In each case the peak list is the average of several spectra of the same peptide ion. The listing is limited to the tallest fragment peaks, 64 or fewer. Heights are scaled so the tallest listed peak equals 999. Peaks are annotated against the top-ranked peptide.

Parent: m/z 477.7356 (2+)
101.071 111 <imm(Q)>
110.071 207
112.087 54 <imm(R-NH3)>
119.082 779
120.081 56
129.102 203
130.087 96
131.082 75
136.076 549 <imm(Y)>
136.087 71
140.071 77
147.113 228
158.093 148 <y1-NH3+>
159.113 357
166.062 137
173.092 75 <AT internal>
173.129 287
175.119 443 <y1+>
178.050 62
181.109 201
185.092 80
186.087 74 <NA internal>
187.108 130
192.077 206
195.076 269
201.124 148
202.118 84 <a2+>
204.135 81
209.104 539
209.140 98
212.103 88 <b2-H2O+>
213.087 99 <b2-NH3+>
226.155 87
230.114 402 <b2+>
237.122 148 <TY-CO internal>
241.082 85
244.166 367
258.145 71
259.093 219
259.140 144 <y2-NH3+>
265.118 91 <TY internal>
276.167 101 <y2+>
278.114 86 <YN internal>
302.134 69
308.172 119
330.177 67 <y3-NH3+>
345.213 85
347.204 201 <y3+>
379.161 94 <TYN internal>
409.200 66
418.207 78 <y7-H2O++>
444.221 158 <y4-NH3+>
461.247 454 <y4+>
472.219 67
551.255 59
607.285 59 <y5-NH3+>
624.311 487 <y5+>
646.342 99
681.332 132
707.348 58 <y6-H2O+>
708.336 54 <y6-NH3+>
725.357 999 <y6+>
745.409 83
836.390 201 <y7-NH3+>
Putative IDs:
- TQTYNATR, near certain
Mods: none; Chemical formula: C39H63N13O15; Calculated monoisotopic mass: 953.4567 Da; Bond coverage: 6 of 7

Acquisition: Taxon: Escherichia coli. Fragmentation was done with HCD.